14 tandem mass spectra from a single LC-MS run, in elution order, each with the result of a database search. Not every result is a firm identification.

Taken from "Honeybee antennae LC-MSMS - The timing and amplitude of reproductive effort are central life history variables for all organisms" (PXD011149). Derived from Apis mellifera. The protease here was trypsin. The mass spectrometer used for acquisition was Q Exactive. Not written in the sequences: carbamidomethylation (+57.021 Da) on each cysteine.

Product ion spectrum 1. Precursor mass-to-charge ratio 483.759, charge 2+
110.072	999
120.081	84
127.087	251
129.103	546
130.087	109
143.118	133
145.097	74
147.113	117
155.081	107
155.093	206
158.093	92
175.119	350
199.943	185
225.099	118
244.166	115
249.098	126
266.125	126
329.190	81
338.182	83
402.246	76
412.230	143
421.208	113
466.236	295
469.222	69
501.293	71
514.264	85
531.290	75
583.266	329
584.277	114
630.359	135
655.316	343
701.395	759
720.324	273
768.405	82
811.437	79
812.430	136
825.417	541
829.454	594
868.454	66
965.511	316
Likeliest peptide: HQAVEQVR - 99%
Molecular formula: C40H67N15O13 | Organism: Apis mellifera
Peak assignments: H immonium 110.072 | y1-NH3 158.093 | y1 175.119 | b2-NH3 249.098 | b2 266.125 | y3 402.246 | y4-NH3 514.264 | y4 531.290 | y5 630.359 | y6 701.395 | y7-H2O 811.437 | y7-NH3 812.430 | y7 829.454

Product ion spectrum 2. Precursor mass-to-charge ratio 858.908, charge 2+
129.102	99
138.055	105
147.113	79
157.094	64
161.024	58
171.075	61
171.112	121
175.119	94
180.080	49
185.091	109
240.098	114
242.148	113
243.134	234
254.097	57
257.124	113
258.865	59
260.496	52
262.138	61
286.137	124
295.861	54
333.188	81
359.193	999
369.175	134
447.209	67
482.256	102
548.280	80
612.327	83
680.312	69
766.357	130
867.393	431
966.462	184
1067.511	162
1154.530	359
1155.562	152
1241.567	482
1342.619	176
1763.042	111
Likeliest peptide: TTTATSSTVTSMSQGTR - 99%
Molecular formula: C66H117N21O30S | Organism: Apis mellifera
Peak assignments: y1 175.119 | b2-H2O 185.091 | b3-H2O 286.137 | y3 333.188 | y5 548.280 | y7 766.357 | y8 867.393 | y9 966.462 | y10 1067.511 | y11 1154.530 | y12 1241.567 | y13 1342.619

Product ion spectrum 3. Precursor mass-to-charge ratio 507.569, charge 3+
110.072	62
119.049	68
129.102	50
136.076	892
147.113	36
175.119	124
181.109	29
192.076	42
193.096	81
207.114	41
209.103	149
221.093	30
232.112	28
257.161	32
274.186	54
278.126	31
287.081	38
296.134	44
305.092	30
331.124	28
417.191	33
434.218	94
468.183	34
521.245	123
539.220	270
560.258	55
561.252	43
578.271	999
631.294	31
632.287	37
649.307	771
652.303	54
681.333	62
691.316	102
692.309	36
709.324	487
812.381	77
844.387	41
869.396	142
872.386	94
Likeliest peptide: AHSQDLGYAGSCVR - 99%
Molecular formula: C62H97N21O22S | Organism: Apis mellifera
Peak assignments: H immonium 110.072 | Y immonium 136.076 | y1 175.119 | a2 181.109 | internal GY-CO 193.096 | b2 209.103 | internal GY 221.093 | y2-NH3 257.161 | y2 274.186 | b3-H2O 278.126 | internal GSC-H2O 287.081 | b3 296.134 | internal GSC 305.092 | internal SQD 331.124 | y3-NH3 417.191 | y3 434.218 | internal HSQD 468.183 | y4 521.245 | b5 539.220 | y5-H2O 560.258 | y5 578.271 | y6-H2O 631.294 | y6-NH3 632.287 | y6 649.307 | b6 652.303 | a7 681.333 | b7-H2O 691.316 | b7 709.324 | a8 844.387 | y8 869.396 | b8 872.386

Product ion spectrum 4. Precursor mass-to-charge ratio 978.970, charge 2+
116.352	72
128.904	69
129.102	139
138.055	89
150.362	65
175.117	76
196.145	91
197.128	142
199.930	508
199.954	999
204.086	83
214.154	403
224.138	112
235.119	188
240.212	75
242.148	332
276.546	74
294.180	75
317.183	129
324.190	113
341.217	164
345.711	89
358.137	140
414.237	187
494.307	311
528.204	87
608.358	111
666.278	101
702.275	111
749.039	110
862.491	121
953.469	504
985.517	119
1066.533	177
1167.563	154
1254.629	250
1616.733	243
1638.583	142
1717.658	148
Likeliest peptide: QLVSDCSTISEENPHLK - 90%
Molecular formula: C81H133N23O31S | Organism: Apis mellifera
Peak assignments: y1-H2O 129.102 | a2 214.154 | b2-H2O 224.138 | b2 242.148 | b3-NH3 324.190 | b3 341.217 | y4 494.307 | y5 608.358 | y8 953.469 | y9 1066.533 | y11 1254.629 | y14 1616.733

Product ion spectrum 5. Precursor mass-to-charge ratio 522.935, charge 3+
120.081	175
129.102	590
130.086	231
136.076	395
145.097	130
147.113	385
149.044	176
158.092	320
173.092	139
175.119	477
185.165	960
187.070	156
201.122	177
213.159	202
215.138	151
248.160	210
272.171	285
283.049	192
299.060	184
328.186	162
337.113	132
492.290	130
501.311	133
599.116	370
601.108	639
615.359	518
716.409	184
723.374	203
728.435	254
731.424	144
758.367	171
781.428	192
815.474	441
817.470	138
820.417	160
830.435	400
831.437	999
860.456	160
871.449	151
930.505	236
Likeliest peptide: VLEGEEEEKYLTK - 90%
Molecular formula: C69H111N15O26 | Organism: Apis mellifera
Peak assignments: y1-H2O 129.102 | y1-NH3 130.086 | Y immonium 136.076 | y1 147.113 | a2 185.165 | b2 213.159 | y2 248.160

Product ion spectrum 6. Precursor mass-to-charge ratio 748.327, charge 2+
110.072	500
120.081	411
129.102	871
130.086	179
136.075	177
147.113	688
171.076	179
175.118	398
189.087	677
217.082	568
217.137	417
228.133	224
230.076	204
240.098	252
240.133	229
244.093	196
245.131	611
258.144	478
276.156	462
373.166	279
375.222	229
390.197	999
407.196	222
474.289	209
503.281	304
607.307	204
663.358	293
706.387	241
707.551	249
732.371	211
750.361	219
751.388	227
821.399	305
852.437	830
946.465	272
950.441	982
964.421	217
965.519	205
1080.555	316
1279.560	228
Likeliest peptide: SEDDVEVDSIMEK - 99%
Molecular formula: C60H98N14O28S | Organism: Apis mellifera
Peak assignments: y1-H2O 129.102 | y1-NH3 130.086 | y1 147.113 | a2 189.087 | b2 217.082 | y2-H2O 258.144 | y2 276.156 | y3 407.196 | y5 607.307 | y7 821.399 | y8 950.441 | y11 1279.560
Probably co-isolated: DNGGADITNYVVEK, charge 2, m/z 747.86; its peaks: b2 230.076 | y3 375.222 | y4 474.289 | y7 852.437 | y9 1080.555

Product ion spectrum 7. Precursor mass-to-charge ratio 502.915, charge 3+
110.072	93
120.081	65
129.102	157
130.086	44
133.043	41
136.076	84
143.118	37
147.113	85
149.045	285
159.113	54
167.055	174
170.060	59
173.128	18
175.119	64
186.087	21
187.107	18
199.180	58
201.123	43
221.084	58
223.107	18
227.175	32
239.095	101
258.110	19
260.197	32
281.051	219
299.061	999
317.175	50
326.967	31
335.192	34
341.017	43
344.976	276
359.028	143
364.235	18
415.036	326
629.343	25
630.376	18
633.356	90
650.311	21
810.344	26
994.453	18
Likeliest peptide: CKDICEAGEALIK - 90%
Molecular formula: C62H107N17O22S2 | Organism: Apis mellifera
Peak assignments: y1-H2O 129.102 | y1-NH3 130.086 | a1 133.043 | y1 147.113 | y2 260.197 | y6 630.376

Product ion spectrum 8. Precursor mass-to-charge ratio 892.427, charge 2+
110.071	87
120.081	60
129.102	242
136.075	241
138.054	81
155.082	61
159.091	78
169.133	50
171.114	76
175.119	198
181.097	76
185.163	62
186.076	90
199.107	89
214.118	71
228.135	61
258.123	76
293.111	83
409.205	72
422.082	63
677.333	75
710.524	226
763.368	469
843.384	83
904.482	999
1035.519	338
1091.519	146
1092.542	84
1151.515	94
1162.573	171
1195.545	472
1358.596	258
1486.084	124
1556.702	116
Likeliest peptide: INPTYCMPEYVIQR - 90%
Molecular formula: C79H122N20O23S2 | Organism: Apis mellifera
Peak assignments: Y immonium 136.075 | y1 175.119 | internal PT-H2O 181.097 | internal PT 199.107 | b2 228.135 | internal EY 293.111 | b4-NH3 409.205 | y7 904.482 | y8 1035.519 | y9 1195.545 | y10 1358.596 | y12 1556.702

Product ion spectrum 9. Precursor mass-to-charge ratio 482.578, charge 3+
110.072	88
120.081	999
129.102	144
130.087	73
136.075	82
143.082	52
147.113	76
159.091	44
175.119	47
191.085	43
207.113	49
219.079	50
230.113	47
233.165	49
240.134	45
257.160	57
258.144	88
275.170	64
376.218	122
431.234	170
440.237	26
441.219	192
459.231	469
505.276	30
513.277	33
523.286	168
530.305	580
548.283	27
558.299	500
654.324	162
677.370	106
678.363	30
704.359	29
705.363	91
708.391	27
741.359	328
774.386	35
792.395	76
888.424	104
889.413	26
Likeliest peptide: RAGSSVFSMFTQK - 99%
Molecular formula: C63H100N18O19S | Organism: Apis mellifera
Peak assignments: F immonium 120.081 | y1-H2O 129.102 | y1-NH3 130.087 | y1 147.113 | internal SM-CO 191.085 | internal SM 219.079 | internal TQ 230.113 | y2-H2O 257.160 | y2-NH3 258.144 | y2 275.170 | y3 376.218 | a5 431.234 | b5-H2O 441.219 | b5 459.231 | y4-H2O 505.276 | y4 523.286 | a6 530.305 | b6 558.299 | y5 654.324 | a7 677.370 | b7 705.363 | y6 741.359 | b8-H2O 774.386 | b8 792.395 | y7 888.424

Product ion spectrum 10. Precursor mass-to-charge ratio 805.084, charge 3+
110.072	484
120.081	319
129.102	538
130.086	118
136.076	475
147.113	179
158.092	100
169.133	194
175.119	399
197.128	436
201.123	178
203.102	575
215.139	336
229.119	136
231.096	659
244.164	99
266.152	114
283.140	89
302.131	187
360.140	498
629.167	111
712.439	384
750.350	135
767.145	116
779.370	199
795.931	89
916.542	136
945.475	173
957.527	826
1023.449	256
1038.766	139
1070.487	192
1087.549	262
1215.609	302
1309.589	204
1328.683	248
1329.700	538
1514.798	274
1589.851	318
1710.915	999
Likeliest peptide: TEEITEPVSVIEEPLKVEESR - 90%
Molecular formula: C104H173N25O40 | Organism: Apis mellifera
Peak assignments: y1-NH3 158.092 | internal PV-CO 169.133 | y1 175.119 | internal PV 197.128 | internal VE-CO 201.123 | a2 203.102 | internal IT 215.139 | internal VE 229.119 | b2 231.096 | b3 360.140 | y8 957.527 | y10 1215.609 | y11 1328.683 | y13 1514.798 | y15 1710.915

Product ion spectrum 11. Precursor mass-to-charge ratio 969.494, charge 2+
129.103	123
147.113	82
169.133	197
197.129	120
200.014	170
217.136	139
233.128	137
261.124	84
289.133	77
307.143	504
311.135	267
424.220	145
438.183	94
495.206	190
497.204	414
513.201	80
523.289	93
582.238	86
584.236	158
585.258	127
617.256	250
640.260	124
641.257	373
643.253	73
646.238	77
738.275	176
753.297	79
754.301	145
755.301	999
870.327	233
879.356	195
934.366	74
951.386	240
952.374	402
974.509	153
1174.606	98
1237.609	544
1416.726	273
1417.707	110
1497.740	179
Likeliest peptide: MIPVPYPFSMEEELKK - 60%; anything else - 40%
Peak assignments: y1-H2O 129.103 | y1 147.113 | a2 217.136 | y10 1237.609 | y12 1497.740

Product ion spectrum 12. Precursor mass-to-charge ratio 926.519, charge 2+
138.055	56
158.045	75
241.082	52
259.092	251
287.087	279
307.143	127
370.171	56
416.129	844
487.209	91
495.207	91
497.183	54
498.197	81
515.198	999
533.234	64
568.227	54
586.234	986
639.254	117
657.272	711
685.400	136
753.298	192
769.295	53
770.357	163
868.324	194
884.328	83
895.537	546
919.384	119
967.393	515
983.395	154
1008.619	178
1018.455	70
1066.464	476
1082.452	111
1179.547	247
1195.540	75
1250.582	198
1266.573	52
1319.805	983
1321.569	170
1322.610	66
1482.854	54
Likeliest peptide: GPTNYPTLLPIPVSINR - 90%
Molecular formula: C85H138N22O24 | Organism: Apis mellifera
Peak assignments: b4 370.171 | b5 533.234 | y6 685.400 | y8 895.537 | y9 1008.619 | y12 1319.805 | y13 1482.854

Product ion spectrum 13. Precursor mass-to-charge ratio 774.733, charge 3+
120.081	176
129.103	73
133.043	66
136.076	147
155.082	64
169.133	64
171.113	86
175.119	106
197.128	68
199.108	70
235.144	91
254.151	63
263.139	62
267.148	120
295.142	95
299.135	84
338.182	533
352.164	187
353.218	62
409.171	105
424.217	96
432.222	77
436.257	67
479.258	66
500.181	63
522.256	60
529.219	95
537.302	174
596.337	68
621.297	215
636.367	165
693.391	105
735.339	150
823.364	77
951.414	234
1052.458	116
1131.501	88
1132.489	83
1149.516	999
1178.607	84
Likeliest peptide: FFGLPVGVTAAIPTSENPADYR - 90%
Molecular formula: C107H160N26O32 | Organism: Apis mellifera
Peak assignments: F immonium 120.081 | Y immonium 136.076 | internal PV-CO 169.133 | internal GL 171.113 | y1 175.119 | internal PV 197.128 | internal PT 199.108 | internal PVG 254.151 | a2 267.148 | b2 295.142 | y2 338.182 | b3 352.164 | internal PVGV 353.218 | y5 621.297 | y6 735.339 | y8 951.414 | y9 1052.458 | y10-H2O 1131.501 | y10-NH3 1132.489 | y10 1149.516

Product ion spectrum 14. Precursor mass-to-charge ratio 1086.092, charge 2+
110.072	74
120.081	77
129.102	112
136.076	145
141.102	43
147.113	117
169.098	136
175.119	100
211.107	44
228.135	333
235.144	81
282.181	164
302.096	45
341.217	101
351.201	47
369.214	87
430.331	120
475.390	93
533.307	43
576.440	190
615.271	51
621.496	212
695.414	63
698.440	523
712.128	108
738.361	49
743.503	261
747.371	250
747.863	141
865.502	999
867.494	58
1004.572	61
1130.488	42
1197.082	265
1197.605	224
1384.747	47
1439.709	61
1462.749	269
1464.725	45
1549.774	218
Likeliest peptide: VQLPALSPTMETGTIVSWLK - 90%
Molecular formula: C99H163N23O29S | Organism: Apis mellifera
Peak assignments: y1-H2O 129.102 | y1 147.113 | b2-NH3 211.107 | b2 228.135 | b3 341.217 | y4 533.307 | y9 1004.572 | y13 1462.749 | y14 1549.774